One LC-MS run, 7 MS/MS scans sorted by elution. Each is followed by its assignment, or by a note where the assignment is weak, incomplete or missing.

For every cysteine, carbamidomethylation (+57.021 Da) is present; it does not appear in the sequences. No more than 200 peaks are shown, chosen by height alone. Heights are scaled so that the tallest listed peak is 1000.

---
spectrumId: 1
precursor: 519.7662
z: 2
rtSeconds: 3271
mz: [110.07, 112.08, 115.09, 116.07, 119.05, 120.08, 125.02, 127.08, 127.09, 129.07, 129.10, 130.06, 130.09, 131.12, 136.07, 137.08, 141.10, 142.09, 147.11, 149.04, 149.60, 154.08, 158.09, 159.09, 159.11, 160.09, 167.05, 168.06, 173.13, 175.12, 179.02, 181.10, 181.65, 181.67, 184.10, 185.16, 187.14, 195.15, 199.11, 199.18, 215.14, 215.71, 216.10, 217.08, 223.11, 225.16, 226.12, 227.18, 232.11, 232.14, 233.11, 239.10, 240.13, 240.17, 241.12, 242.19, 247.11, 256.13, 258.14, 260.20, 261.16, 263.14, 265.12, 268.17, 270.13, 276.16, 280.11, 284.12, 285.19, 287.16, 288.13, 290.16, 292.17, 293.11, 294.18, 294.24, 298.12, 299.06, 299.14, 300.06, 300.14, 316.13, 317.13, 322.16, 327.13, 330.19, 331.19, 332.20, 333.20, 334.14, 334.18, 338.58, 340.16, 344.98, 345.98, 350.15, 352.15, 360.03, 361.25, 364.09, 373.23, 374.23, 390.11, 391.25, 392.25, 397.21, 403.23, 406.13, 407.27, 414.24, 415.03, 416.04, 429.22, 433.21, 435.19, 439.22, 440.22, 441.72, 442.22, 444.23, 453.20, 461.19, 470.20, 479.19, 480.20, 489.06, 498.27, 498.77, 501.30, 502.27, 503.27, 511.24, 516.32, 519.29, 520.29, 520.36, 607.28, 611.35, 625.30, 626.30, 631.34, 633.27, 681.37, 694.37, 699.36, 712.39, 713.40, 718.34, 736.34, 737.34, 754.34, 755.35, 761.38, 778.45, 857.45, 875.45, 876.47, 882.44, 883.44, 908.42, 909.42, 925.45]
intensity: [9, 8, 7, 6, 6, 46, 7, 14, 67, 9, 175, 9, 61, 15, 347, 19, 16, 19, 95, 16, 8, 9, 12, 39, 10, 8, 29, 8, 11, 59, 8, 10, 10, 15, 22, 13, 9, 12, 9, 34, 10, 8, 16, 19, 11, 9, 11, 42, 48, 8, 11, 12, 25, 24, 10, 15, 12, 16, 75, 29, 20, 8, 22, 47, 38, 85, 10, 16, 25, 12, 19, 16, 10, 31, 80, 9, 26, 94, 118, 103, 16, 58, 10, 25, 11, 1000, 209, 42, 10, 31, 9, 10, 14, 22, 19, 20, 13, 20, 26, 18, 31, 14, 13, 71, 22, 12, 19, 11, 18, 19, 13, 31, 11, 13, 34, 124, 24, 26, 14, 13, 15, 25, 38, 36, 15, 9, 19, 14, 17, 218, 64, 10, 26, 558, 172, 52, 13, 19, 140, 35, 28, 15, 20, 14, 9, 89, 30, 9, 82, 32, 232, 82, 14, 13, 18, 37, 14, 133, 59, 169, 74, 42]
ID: IK[+43.0058]EWYEK (65%); [+43.0058]-IKEWYEK (25%)
These differ only in where the modification sits.
Ions assigned under the best match: 129.10: y1-H2O; 130.09: y1-NH3; 136.07: imm Y; 137.08: imm Y 13C; 147.11: y1; 159.09: imm W; 160.09: imm W 13C; 258.14: y2-H2O; 268.17: b2-NH3; 276.16: y2; 285.19: b2; 397.21: b3-NH3; 414.24: b3; 439.22: y3; 440.22: y3 13C; 461.19: internal-EWY-H2O; 479.19: internal-EWY; 480.20: internal-EWY 13C; 607.28: y4-H2O; 625.30: y4; 626.30: y4 13C; 736.34: y5-H2O; 737.34: y5-H2O 13C; 754.34: y5; 755.35: y5 13C; 908.42: y6-NH3; 909.42: y6-NH3 13C; 925.45: y6

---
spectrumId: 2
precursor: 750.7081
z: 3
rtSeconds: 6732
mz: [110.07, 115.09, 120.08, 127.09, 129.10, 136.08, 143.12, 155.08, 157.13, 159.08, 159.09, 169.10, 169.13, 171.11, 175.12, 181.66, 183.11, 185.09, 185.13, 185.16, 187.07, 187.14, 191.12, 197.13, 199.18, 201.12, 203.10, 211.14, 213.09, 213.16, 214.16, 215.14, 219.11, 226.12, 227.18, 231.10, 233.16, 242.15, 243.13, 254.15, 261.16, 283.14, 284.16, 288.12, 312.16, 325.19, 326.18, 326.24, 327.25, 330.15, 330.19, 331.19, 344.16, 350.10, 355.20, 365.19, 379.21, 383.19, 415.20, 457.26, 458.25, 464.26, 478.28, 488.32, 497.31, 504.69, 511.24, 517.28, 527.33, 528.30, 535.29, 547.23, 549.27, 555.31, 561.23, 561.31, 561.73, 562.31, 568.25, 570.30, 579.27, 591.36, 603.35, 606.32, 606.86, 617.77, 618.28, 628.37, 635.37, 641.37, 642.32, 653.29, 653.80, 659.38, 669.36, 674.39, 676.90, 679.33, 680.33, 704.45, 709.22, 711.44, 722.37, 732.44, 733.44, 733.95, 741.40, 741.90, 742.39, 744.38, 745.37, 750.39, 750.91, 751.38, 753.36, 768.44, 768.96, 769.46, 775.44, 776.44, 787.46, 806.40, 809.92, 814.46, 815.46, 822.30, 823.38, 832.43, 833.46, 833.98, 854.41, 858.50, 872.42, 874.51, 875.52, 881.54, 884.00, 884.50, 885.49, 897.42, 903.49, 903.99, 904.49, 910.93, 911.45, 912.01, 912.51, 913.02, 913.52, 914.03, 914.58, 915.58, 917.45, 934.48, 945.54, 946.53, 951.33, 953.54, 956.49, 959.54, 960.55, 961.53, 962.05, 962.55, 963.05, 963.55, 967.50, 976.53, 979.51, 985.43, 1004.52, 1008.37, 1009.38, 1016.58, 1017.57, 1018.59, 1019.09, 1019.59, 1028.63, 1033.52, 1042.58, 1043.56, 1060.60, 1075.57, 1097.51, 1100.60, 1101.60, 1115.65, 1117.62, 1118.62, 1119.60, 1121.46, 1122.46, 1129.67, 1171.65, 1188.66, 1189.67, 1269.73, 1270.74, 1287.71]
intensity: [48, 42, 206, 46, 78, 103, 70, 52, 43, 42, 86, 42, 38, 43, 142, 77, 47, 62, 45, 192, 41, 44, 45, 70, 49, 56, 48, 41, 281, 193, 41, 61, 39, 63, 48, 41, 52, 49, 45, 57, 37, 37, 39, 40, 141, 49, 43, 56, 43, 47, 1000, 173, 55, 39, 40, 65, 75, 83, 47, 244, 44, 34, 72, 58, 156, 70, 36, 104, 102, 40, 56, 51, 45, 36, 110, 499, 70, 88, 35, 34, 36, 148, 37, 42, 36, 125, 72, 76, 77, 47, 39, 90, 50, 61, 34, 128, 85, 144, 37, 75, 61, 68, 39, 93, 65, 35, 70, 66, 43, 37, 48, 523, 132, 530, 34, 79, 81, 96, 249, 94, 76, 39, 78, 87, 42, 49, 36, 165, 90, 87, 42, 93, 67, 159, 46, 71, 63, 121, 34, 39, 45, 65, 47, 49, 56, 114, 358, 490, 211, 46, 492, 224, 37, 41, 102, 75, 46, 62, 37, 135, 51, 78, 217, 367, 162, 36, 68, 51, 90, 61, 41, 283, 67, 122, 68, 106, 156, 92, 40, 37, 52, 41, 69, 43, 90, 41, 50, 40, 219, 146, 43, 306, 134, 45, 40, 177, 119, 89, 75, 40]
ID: MSDPDM[+31.9898]IEGIIAAVTIPVM[+15.9949]AK (70%); M[+31.9898]SDPDMIEGIIAAVTIPVM[+15.9949]AK (15%)
These differ only in where the modification sits.
Ions assigned under the best match: 129.10: y1-H2O; 201.12: y2-NH3; 365.19: y3; 464.26: y4; 497.31: y5-CH4SO; 561.31: y5; 562.31: y5 13C; 674.39: y6; 709.22: b6; 711.44: y7-CH4SO; 775.44: y7; 776.44: y7 13C; 822.30: b7; 874.51: y8; 875.52: y8 13C; 945.54: y9; 1008.37: b9; 1016.58: y10; 1121.46: b10; 1122.46: b10 13C; 1129.67: y11

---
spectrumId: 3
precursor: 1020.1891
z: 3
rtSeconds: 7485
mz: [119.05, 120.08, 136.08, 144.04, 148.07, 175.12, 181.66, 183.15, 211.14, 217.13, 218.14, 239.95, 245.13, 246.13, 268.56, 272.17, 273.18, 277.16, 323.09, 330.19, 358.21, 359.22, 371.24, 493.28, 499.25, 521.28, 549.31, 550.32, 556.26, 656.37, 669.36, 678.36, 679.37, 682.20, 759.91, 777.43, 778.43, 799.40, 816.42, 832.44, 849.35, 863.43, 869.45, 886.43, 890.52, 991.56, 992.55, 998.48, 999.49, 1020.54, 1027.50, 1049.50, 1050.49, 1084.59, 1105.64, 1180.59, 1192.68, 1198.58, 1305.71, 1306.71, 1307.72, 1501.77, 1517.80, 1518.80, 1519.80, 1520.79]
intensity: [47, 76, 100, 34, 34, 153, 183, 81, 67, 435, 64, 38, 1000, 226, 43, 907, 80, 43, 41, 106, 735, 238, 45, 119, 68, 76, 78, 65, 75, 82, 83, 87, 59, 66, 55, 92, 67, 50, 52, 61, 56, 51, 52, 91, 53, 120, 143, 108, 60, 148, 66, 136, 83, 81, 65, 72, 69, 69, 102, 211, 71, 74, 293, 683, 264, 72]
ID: AAVEGQIEAESLPLVLSGMLYDDGVIDPR selected as M+1 (90%)
Molecular formula: C134H217N33O46S; Monoisotopic mass: 3056.5376 Da
Ions assigned: 136.08: imm Y; 175.12: y1; 272.17: y2; 273.18: y2 13C; 656.37: y6; 669.36: b7; 816.42: y15-H2O 2+; 869.45: b9; 886.43: y8; 998.48: b10; 999.49: b10 13C; 1049.50: y9; 1050.49: y9 13C; 1180.59: b12-H2O; 1198.58: b12

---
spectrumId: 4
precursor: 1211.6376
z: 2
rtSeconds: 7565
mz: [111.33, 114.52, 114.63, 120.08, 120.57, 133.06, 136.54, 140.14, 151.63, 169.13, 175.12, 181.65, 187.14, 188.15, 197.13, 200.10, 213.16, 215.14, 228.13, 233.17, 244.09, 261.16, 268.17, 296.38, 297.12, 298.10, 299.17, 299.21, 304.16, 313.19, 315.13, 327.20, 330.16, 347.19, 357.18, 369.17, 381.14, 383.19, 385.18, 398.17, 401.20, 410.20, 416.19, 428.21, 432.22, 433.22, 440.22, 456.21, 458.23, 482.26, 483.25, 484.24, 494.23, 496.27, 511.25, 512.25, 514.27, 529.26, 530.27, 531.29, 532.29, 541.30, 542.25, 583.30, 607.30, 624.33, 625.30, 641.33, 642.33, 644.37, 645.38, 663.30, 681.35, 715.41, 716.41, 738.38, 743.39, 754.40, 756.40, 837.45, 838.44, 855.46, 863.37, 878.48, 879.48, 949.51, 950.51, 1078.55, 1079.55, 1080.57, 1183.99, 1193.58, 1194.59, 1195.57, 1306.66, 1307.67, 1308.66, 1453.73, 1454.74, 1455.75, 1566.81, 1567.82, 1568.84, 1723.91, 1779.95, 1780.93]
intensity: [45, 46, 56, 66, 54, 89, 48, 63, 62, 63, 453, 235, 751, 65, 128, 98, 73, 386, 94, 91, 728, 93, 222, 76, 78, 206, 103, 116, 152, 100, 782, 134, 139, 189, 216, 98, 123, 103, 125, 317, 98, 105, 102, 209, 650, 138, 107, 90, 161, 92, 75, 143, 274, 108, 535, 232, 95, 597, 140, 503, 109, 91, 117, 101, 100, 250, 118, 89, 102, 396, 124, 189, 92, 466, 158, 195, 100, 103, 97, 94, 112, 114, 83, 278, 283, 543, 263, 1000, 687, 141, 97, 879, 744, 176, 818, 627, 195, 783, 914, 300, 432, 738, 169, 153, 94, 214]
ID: TIDQALGGVLFIDEAYALVQER selected as M+1 (99%)
Molecular formula: C109H173N27O35; Monoisotopic mass: 2420.2587 Da
Ions assigned: 120.08: imm F; 175.12: y1; 187.14: a2; 188.15: a2 13C; 197.13: b2-H2O; 200.10: internal-QA; 213.16: internal-VL; 215.14: b2; 228.13: internal-VQ; 233.17: internal-LF-CO; 244.09: internal-DQ; 261.16: internal-LF; 299.17: internal-ALGG; 304.16: y2; 313.19: internal-QAL; 315.13: internal-DQA; 327.20: internal-LGGV; 330.16: b3; 357.18: internal-IDQ; 428.21: internal-IDQA; 432.22: y3; 433.22: y3 13C; 440.22: b4-H2O; 458.23: b4; 511.25: b5-H2O; 529.26: b5; 530.27: b5 13C; 531.29: y4; 624.33: b6-H2O; 644.37: y5; 645.38: y5 13C; 681.35: b7-H2O; 715.41: y6; 716.41: y6 13C; 738.38: b8-H2O; 756.40: b8; 837.45: b9-H2O; 855.46: b9; 878.48: y7; 879.48: y7 13C; 949.51: y8; 950.51: y8 13C; 1078.55: y9; 1079.55: y9 13C; 1080.57: y9 13C2; 1193.58: y10; 1194.59: y10 13C; 1306.66: y11; 1307.67: y11 13C; 1308.66: y11 13C2; 1453.73: y12; 1454.74: y12 13C; 1455.75: y12 13C2; 1566.81: y13; 1567.82: y13 13C; 1779.95: y16

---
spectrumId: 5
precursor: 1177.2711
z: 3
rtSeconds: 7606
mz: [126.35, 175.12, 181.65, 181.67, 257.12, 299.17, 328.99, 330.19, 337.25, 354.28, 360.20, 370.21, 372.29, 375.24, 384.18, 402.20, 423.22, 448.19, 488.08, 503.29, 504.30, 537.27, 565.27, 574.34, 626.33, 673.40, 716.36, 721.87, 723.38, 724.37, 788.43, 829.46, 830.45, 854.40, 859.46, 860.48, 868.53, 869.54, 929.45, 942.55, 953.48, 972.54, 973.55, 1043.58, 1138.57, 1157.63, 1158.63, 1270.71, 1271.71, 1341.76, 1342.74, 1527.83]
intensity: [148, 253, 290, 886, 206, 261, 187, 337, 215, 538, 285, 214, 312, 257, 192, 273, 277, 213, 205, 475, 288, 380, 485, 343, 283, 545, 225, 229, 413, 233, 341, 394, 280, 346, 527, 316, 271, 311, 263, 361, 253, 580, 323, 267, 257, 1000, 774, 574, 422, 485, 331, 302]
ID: SGVSAYPPEVTAQMVANIDAGGAAINALADVAGATVR selected as M+2 (90%)
Molecular formula: C151H247N43O52S; Monoisotopic mass: 3526.7726 Da
Ions assigned: 175.12: y1; 257.12: internal-AGGA; 299.17: internal-ANI; 370.21: internal-AAIN; 375.24: y3; 384.18: b5-H2O; 402.20: b5; 503.29: y5; 504.30: y5 13C; 537.27: a6; 565.27: b6; 574.34: y6; 673.40: y7; 788.43: y8; 859.46: y9; 972.54: y10; 973.55: y10 13C; 1043.58: y11; 1157.63: y12; 1158.63: y12 13C; 1270.71: y13; 1271.71: y13 13C; 1341.76: y14

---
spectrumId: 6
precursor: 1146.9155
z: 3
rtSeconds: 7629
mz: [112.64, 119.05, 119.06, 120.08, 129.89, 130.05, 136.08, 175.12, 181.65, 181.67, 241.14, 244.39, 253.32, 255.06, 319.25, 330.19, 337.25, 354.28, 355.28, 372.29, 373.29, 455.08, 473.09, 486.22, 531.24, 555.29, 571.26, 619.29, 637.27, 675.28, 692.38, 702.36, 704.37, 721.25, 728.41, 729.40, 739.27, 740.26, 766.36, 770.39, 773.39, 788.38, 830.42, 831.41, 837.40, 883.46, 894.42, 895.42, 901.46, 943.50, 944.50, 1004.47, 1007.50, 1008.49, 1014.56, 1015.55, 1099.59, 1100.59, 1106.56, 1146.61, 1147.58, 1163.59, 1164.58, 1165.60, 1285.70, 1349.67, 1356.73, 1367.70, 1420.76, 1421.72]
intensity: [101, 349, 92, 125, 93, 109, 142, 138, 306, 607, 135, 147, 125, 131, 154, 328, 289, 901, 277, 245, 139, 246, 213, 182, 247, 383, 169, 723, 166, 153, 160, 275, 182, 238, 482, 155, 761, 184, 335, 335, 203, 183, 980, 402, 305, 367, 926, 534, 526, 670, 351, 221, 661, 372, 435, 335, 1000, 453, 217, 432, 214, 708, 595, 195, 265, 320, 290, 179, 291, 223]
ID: SGSDAIGSLLLGLYQEDGQLASVGVIGAFPM[+15.9949]AER selected as M+1 (90%)
Molecular formula: C150H241N39O51S; Monoisotopic mass: 3436.7184 Da
Ions assigned: 120.08: imm F; 136.08: imm Y; 175.12: y1; 531.24: b6; 555.29: y5-CH4SO; 619.29: y5; 702.36: y14-NH3 2+; 766.36: y6; 773.39: y7-CH4SO; 788.38: b9; 830.42: y8-CH4SO; 837.40: y7; 883.46: b10-H2O; 894.42: y8; 895.42: y8 13C; 901.46: b10; 943.50: y9-CH4SO; 944.50: y9-CH4SO 13C; 1007.50: y9; 1014.56: b11; 1015.55: b11 13C; 1099.59: y11-CH4SO; 1100.59: y11-CH4SO 13C; 1106.56: y10; 1163.59: y11; 1164.58: y11 13C; 1285.70: y13-CH4SO; 1349.67: y13; 1356.73: y14-CH4SO

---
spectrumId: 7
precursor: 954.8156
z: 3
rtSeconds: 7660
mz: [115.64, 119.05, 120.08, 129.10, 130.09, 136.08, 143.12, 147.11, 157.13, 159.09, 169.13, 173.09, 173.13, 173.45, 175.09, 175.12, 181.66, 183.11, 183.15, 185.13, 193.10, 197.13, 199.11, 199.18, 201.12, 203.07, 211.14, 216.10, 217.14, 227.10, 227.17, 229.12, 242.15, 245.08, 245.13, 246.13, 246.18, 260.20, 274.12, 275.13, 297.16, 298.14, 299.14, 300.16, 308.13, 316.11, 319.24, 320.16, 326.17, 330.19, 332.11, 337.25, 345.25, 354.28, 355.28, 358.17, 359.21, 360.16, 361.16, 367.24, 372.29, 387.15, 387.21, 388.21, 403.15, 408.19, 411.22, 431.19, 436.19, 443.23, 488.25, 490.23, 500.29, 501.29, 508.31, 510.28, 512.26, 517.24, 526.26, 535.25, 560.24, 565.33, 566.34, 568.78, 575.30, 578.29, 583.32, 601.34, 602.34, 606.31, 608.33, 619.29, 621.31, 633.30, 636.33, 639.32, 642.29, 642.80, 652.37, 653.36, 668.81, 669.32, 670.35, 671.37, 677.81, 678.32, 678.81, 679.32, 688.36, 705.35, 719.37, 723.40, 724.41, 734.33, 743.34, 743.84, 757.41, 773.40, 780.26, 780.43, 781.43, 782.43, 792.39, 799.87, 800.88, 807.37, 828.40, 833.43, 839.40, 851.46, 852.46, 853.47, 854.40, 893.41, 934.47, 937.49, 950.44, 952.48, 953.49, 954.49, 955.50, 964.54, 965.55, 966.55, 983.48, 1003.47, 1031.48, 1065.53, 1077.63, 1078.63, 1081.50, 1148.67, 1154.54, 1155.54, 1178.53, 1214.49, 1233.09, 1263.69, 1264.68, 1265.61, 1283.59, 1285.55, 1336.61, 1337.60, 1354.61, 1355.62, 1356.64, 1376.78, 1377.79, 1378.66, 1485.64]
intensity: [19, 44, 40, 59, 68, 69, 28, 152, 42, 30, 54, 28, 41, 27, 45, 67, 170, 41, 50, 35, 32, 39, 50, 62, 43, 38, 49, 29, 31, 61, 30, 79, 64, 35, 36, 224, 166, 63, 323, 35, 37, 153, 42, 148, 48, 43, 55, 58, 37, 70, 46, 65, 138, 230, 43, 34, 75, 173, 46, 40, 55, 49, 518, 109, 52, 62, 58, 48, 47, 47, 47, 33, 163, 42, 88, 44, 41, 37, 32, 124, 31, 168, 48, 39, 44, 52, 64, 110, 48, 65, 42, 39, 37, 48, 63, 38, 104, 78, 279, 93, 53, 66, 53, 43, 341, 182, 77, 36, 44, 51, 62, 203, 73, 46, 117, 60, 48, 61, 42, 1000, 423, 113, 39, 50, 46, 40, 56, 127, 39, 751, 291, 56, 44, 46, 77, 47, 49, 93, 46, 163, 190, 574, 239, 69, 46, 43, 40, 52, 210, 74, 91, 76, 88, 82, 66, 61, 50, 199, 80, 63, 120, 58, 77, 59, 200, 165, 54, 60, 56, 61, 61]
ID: CLILTSYTSDEAMLDAILAGASGYVVK selected as M+1 (99%)
Molecular formula: C126H205N29O42S2; Monoisotopic mass: 2860.4238 Da
Ions assigned: 129.10: y1-H2O; 130.09: y1-NH3; 136.08: imm Y; 147.11: y1; 157.13: internal-AI-CO; 173.13: y3 2+; 185.13: internal-AI; 199.18: internal-LI-CO; 201.12: internal-LD-CO; 203.07: internal-SD; 216.10: internal-GAS; 217.14: internal-ML-CO; 227.17: internal-LI; 229.12: internal-LD; 242.15: internal-LAG; 245.08: internal-DE; 245.13: internal-ML; 246.13: a2; 246.18: y2; 274.12: b2; 275.13: b2 13C; 300.16: internal-LDA; 308.13: internal-SGY; 316.11: internal-DEA; 320.16: internal-GYV; 332.11: internal-SDE; 345.25: y3; 359.21: a3; 360.16: internal-MLD; 361.16: internal-MLD 13C; 387.21: b3; 388.21: b3 13C; 403.15: internal-SDEA; 431.19: internal-AMLD; 500.29: b4; 501.29: b4 13C; 508.31: y4; 565.33: y5; 566.34: y5 13C; 583.32: b5-H2O; 601.34: b5; 602.34: b5 13C; 652.37: y6; 670.35: b6-H2O; 723.40: y7; 724.41: y7 13C; 780.43: y8; 781.43: y8 13C; 782.43: y8 13C2; 833.43: b7-H2O; 851.46: y9; 852.46: y9 13C; 853.47: y9 13C2; 934.47: b8-H2O; 952.48: b8; 953.49: b8 13C; 964.54: y10; 965.55: y10 13C; 966.55: y10 13C2; 1077.63: y11; 1078.63: y11 13C; 1148.67: y12; 1154.54: b10; 1155.54: b10 13C; 1263.69: y13; 1264.68: y13 13C; 1283.59: b11; 1336.61: b12-H2O; 1354.61: b12; 1355.62: b12 13C; 1376.78: y14; 1377.79: y14 13C; 1485.64: b13

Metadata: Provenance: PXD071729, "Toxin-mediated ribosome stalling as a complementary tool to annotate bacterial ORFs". Derived from Mycobacterium tuberculosis H37Rv. Proteolysis was carried out with trypsin. Instrument | Orbitrap Eclipse.